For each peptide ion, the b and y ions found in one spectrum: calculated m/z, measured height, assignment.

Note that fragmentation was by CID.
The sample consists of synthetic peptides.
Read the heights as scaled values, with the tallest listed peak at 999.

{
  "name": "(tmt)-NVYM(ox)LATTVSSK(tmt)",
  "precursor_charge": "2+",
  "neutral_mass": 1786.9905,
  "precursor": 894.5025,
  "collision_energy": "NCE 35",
  "mz_values": [344.213, 376.276, 443.282, 463.308, 550.340, 606.345, 649.408, 750.456, 753.380, 851.504, 866.464, 922.541, 937.501, 1035.625, 1345.724],
  "intensity_values": [333, 333, 666, 333, 999, 666, 666, 666, 333, 999, 666, 999, 333, 666, 333],
  "label": ["b1", "y1", "b2", "y2", "y3", "b3", "y4", "y5", "b4", "y6", "b5", "y7", "b6", "y8", "y10"]
}

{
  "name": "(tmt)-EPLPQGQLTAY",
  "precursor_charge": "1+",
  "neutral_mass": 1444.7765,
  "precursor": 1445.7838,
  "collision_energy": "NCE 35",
  "mz_values": [456.266, 569.350, 595.309, 652.330, 666.402, 780.389, 794.461, 851.482, 877.441, 979.541, 990.525, 1087.578, 1092.625, 1193.673, 1264.710],
  "intensity_values": [40, 300, 20, 10, 30, 20, 200, 110, 689, 460, 20, 649, 480, 509, 999],
  "label": ["b2", "b3", "y5", "y6", "b4", "y7", "b5", "b6", "y8", "b7", "y9", "y10", "b8", "b9", "b10"]
}

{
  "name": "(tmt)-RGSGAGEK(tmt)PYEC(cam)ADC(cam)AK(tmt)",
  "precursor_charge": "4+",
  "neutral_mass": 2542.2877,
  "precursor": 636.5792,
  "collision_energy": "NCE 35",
  "mz_values": [304.175, 329.695, 358.206, 361.689, 376.276, 386.271, 401.240, 422.727, 433.591, 447.313, 477.223, 487.945, 530.325, 530.960, 541.744, 567.290, 584.303, 587.346, 601.356, 607.344, 607.982, 610.304, 623.276, 646.324, 671.802, 699.668, 701.008, 715.405, 722.370, 723.347, 731.414, 793.408, 795.936, 844.447, 850.431, 875.951, 911.470, 953.438, 968.983, 978.982, 1079.519, 1082.481, 1342.597],
  "intensity_values": [60, 10, 30, 40, 340, 20, 80, 100, 60, 470, 20, 110, 20, 440, 10, 20, 440, 60, 340, 539, 809, 20, 10, 999, 80, 549, 20, 10, 360, 390, 70, 140, 310, 20, 70, 80, 150, 80, 180, 10, 10, 20, 20],
  "label": ["y3^2+", "b5^2+", "b6^2+", "y4^2+", "y1", "b1", "b8^3+", "b7^2+", "b9^3+", "y2", "y6^2+", "b10^3+", "b3", "b11^3+", "y7^2+", "y10^3+", "b12^3+", "b4", "b8^2+", "y3", "b13^3+", "y11^3+", "y8^2+", "b14^3+", "y9^2+", "b15^3+", "y15^3+", "b6", "y4", "b16^3+", "b10^2+", "y5", "b11^2+", "b7", "y10^2+", "b12^2+", "b13^2+", "y6", "b14^2+", "y13^2+", "y16^2+", "y7", "y9"]
}

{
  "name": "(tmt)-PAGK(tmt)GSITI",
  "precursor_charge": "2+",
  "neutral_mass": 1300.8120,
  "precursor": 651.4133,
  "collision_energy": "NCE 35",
  "mz_values": [398.260, 406.773, 435.284, 455.282, 478.800, 535.342, 585.866, 812.539, 847.545, 869.561, 904.567, 956.593, 975.604, 1069.677],
  "intensity_values": [110, 130, 90, 30, 699, 999, 819, 20, 40, 20, 160, 20, 50, 30],
  "label": ["b2", "b4^2+", "b5^2+", "b3", "b6^2+", "b7^2+", "b8^2+", "b4", "y6", "b5", "y7", "b6", "y8", "b7"]
}

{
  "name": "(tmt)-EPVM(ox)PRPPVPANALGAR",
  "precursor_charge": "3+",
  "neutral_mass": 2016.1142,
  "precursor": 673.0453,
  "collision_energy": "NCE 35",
  "mz_values": [359.213, 478.265, 487.299, 531.806, 555.334, 624.852, 658.383, 769.432, 799.422, 801.437, 829.962, 857.979, 886.490, 922.009, 1062.605],
  "intensity_values": [749, 250, 250, 500, 250, 250, 749, 749, 250, 250, 999, 250, 250, 500, 749],
  "label": ["b1", "b6^2+", "y5", "y11^2+", "b3", "b9^2+", "y13^2+", "y8", "b5", "b13^2+", "y16^2+", "b14^2+", "b15^2+", "b16^2+", "y11"]
}

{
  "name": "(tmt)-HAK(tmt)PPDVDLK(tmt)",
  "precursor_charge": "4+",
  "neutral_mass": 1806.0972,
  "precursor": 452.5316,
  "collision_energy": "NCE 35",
  "mz_values": [245.184, 265.846, 298.197, 302.697, 352.231, 367.229, 368.890, 376.276, 398.266, 401.913, 409.745, 438.266, 440.255, 446.792, 477.950, 489.360, 506.797, 552.832, 602.366, 604.387, 659.880, 685.426, 703.455],
  "intensity_values": [80, 10, 20, 40, 30, 20, 470, 589, 609, 350, 30, 20, 999, 10, 490, 230, 320, 290, 210, 170, 599, 10, 50],
  "label": ["y2^2+", "b3^3+", "b4^3+", "y3^2+", "y4^2+", "b1", "b6^3+", "y1", "b3^2+", "b7^3+", "y5^2+", "b2", "b8^3+", "b4^2+", "b9^3+", "y2", "y7^2+", "b6^2+", "b7^2+", "y3", "b8^2+", "y8^2+", "y4"]
}